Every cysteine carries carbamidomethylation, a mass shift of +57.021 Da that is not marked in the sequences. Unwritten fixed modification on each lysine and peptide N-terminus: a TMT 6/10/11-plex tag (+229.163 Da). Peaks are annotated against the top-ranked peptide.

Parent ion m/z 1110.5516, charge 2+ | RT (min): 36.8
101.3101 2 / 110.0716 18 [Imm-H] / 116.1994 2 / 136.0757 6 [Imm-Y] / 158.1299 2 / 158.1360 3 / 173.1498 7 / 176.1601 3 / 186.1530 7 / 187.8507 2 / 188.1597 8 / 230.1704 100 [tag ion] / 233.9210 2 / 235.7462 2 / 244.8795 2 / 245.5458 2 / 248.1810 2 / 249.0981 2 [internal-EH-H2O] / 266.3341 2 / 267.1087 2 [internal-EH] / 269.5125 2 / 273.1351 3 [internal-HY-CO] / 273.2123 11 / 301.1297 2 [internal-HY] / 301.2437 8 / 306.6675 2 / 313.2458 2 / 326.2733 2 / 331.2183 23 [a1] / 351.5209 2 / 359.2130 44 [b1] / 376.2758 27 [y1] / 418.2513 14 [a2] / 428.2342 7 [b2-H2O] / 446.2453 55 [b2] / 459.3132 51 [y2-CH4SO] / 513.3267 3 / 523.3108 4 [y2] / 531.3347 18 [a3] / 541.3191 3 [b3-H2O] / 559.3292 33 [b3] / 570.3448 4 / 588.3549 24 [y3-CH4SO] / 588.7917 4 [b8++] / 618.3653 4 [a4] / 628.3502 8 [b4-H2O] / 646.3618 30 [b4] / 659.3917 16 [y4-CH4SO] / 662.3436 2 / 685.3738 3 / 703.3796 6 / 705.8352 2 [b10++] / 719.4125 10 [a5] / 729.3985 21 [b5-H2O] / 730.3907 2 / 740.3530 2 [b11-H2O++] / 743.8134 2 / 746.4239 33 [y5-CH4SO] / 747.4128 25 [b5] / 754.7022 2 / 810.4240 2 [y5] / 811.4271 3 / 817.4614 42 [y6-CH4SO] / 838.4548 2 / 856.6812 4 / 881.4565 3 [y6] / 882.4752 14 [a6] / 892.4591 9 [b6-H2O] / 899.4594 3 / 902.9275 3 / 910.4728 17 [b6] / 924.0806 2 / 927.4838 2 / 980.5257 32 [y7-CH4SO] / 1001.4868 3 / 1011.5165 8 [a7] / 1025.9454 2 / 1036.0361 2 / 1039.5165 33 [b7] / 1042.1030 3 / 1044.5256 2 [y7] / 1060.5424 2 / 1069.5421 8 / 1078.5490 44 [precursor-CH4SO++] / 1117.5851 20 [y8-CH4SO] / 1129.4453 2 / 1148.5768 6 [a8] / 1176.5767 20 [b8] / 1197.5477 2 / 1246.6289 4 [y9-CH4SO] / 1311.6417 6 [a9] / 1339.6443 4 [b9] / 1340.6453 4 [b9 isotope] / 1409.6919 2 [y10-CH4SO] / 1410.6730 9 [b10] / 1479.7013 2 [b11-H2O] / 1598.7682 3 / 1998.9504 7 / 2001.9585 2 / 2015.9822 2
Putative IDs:
1. ESLSTYEHYASAEM[Oxidation]K (confidence 99%)
Elemental formula: C91[13C]8H152N20[15N]2O33S
Theoretical neutral mass: 2219.0822 Da
Precursor error: +2.9 ppm
Matched intensity: 85%
Neutral mass: 2219.089 Da
Residues the ladder does not order: S11-E13

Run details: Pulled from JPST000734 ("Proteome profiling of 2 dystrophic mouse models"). Sample origin: Mus musculus. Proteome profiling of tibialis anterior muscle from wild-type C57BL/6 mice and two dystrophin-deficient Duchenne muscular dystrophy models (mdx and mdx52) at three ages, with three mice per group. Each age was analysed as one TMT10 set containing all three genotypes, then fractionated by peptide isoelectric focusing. The proteins had been digested by trypsin. Setup: Q Exactive, HCD.